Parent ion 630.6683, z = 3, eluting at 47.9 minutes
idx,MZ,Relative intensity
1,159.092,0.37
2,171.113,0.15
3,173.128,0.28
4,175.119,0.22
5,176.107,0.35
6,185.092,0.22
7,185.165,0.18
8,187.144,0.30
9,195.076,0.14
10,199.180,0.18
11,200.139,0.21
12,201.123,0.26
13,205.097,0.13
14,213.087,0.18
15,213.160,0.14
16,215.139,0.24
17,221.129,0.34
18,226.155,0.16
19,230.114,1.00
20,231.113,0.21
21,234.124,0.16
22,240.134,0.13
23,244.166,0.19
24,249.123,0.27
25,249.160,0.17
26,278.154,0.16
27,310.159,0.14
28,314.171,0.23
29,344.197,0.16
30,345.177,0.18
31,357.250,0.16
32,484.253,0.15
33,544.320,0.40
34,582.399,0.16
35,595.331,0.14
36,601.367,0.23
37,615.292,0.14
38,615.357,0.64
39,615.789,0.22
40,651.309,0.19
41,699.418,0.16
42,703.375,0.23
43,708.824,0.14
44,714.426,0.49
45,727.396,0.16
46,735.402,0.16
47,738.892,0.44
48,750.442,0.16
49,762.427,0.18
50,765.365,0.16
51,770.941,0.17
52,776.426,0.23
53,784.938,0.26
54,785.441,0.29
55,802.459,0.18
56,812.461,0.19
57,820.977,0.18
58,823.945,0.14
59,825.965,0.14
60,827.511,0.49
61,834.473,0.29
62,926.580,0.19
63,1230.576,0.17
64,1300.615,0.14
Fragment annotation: imm(W) (159.09), y2-H2O (226.16), y2 (244.17), y5 (544.32), y6 (615.36), y13²⁺ (699.42), y7 (714.43), y8 (827.51), y9 (926.58)
Hits:
#1 SGSC(cam)TALTWVLVAGSRPK | 90%
PTMs: carbamidomethylation on C4
Theoretical neutral mass: 1888.9829 Da
Bond coverage: 7 of 17
Source protein: RE25260p (CG2396, Q8SXT6)
Position in protein: 49-66
Species: Drosophila melanogaster
Neutral mass: 1888.983 Da
Peptide ends: one end was not made by the enzyme
Order not shown by the fragments: S1-T5, A6-W9, G14-R16, P17-K18

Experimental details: Source species: Drosophila melanogaster. Ovaries lysed in SDS, acetone precipitated, urea denatured, reduced, alkylated, trypsin digested; biotinylated peptides enriched on streptavidin beads and eluted with acetonitrile/TFA; label-free LC-MS/MS on Orbitrap Eclipse. Peptides were produced with trypsin as the protease. Acquisition details: instrument Orbitrap Eclipse, fragmentation HCD.